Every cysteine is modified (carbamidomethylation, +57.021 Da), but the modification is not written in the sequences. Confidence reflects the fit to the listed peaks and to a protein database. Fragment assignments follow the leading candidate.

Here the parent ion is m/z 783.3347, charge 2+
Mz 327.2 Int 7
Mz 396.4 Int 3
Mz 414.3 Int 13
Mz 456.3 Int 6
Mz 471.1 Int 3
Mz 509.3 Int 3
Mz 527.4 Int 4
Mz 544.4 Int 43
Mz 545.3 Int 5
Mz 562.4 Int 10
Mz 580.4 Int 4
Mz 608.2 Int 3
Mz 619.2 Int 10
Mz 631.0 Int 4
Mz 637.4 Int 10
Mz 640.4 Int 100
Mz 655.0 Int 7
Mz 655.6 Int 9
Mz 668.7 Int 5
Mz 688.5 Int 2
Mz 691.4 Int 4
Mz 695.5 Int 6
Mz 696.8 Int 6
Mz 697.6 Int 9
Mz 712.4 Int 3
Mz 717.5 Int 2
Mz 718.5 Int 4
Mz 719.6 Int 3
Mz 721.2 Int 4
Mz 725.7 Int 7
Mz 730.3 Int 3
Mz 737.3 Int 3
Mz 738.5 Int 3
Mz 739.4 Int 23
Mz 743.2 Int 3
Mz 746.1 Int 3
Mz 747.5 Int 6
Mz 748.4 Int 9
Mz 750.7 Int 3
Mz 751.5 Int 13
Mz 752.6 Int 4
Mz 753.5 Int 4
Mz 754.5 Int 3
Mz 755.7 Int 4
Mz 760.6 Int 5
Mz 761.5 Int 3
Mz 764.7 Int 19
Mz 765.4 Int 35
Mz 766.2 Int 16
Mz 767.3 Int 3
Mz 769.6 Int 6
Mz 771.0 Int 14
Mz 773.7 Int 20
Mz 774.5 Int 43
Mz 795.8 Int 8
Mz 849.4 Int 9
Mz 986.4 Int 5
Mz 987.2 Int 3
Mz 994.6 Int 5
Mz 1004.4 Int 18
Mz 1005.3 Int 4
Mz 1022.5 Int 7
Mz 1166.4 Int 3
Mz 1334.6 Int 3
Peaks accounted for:
414.3 → y5-NH3
544.4 → y6
545.3 → y6+i
640.4 → y13²⁺
691.4 → y7
697.6 → y15²⁺
717.5 → b8
748.4 → y8
774.5 → prec-H2O²⁺
849.4 → y9
1004.4 → b11-H2O
1005.3 → b11-H2O+i
1022.5 → b11
1334.6 → b15
Best candidate: GDGGP(ox)P(ox)GM(ox)TGFP(ox)GAAGR
Conf.: firm, 99%
Monoisotopic mass: 1564.6576 Da
Explained intensity: 44%
From protein: Collagen alpha-2(I) chain (COL1A2, P08123)
Protein's organism: Homo sapiens
Precursor neutral mass: 1564.655 Da
Stretches of unproven order: G1-D2, P5-M8, P12-A15, G16-R17

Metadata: Species sampled: Homo sapiens. Conditions of this sample: strain: BT474; material: isolated integrin-associated adhesion complexes. Instrument = LTQ FT. Expect fragment mass errors of up to 0.5 m/z.